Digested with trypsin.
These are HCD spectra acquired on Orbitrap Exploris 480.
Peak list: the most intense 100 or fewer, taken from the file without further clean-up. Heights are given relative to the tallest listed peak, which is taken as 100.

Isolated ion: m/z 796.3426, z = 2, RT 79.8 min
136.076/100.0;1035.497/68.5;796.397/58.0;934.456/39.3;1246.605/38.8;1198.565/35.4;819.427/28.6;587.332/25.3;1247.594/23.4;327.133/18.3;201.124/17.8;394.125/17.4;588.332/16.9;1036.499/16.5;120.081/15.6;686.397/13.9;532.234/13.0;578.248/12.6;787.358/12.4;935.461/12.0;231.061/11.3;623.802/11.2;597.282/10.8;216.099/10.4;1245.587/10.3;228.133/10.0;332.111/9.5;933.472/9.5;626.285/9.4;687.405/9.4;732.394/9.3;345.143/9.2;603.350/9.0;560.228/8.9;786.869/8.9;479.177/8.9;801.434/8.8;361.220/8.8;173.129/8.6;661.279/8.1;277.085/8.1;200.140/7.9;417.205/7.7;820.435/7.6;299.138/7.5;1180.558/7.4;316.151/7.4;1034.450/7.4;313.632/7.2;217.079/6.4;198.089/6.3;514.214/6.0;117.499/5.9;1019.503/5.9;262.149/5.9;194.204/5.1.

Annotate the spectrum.
m/z 262.149: y2
m/z 361.220: y3
m/z 603.350: y5
m/z 732.394: y6
m/z 819.427: y7
m/z 934.456: y8
m/z 1035.497: y9
m/z 1198.565: y10
m/z 231.061: b2
m/z 394.125: b3
m/z 1180.558: y10-H2O
m/z 299.138: internal-YY-CO
m/z 327.133: internal-YY
m/z 332.111: internal-DSE
m/z 136.076: immonium Y
m/z 820.435: y7 isotope
m/z 935.461: y8 isotope
m/z 1036.499: y9 isotope

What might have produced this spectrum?
* DDYYTDSEEIVSR | 99%

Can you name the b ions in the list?
b2 and b3.

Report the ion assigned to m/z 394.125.
That's b3 at m/z 394.125, in other words the first 3 residues (DDY), charge 1+.